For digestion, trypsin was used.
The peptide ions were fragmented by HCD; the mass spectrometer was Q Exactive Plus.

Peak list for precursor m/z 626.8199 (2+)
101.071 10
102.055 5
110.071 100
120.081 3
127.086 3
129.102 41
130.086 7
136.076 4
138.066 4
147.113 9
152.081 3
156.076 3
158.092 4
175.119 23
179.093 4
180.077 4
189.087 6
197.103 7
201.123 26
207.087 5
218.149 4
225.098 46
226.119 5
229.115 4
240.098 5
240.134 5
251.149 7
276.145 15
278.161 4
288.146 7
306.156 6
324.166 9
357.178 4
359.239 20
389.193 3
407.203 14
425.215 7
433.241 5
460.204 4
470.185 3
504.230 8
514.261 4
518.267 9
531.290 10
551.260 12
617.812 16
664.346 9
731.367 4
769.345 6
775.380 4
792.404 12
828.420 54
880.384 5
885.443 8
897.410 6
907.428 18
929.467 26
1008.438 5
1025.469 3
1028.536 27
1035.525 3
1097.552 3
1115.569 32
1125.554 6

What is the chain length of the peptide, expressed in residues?
The peptide is 12 residues long.

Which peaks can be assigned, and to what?
m/z 110.07: imm. H
m/z 828.42: y8
m/z 225.10: b2
m/z 1115.57: y11
m/z 1028.54: y10
m/z 201.12: internal-VT
m/z 929.47: y9
m/z 175.12: y1
m/z 359.24: y3
m/z 617.81: p-H2O^2
m/z 407.20: b4-H2O
m/z 531.29: y5
m/z 324.17: b3
m/z 425.22: b4
m/z 197.10: a2
m/z 306.16: b3-H2O
m/z 102.06: imm. E
m/z 207.09: b2-H2O
m/z 158.09: y1-NH3
m/z 357.18: internal-GDLA
m/z 731.37: y7
m/z 514.26: y5-NH3
m/z 470.19: internal-PAEGD
m/z 1097.55: y11-H2O

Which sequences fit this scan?
  HSVTPAEGDLAR: 0.99

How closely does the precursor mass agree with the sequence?
The expected m/z is 626.8177, making the error +3.6 ppm.

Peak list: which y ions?
y1, y3, y5, y7, y8, y9, y10 and y11.

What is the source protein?
Protein Shroom3 (SHROOM3, Q8TF72), residues 986 to 997.